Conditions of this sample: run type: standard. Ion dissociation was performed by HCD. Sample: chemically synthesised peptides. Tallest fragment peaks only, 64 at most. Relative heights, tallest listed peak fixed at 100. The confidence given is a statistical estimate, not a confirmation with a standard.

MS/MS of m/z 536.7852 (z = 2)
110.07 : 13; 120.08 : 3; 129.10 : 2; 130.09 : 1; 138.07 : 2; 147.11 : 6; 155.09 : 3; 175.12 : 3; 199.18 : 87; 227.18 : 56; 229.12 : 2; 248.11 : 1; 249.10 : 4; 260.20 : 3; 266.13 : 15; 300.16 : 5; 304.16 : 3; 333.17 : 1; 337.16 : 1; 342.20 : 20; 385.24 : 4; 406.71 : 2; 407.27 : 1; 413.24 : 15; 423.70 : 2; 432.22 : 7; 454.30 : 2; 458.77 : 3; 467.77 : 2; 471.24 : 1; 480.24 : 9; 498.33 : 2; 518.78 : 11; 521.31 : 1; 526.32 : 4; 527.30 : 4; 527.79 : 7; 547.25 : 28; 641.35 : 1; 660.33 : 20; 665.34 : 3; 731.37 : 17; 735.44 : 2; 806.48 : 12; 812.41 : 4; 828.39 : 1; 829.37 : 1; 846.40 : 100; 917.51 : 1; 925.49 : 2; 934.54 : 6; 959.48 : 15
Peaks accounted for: 175.12 is y1 +R; 304.16 is y2 +E; 432.22 is y3 +Q; 547.25 is y4 +D; 660.33 is y5 +L; 731.37 is y6 +A; 846.40 is y7 +D; 423.70 is y7^2; 959.48 is y8 +L; 480.24 is y8^2; 227.18 is b2 +IL; 342.20 is b3 +D; 413.24 is b4 +A; 526.32 is b5 +L; 641.35 is b6 +D; 828.39 is y7-18; 829.37 is y7-17; 471.24 is y8-18^2; 199.18 is a2; 385.24 is a4; 498.33 is a5; 527.79 is prec-18^2; 229.12 is LD internal; 300.16 is LDA internal
Best match: ILDALDQER
P(correct): 99%
Theoretical neutral mass: 1071.5560 Da
Precursor error: -0.2 ppm
Intensity explained: 79%
Bonds covered: 8 of 8
Observed mass: 1071.556 Da
Probably mixed in: HQATINFLK (2+), giving 147.11 is y1; 260.20 is y2; 266.13 is b2; 337.16 is b3; 407.27 is y3; 521.31 is y4; 665.34 is b6; 735.44 is y6; 806.48 is y7; 812.41 is b7; 925.49 is b8; 934.54 is y8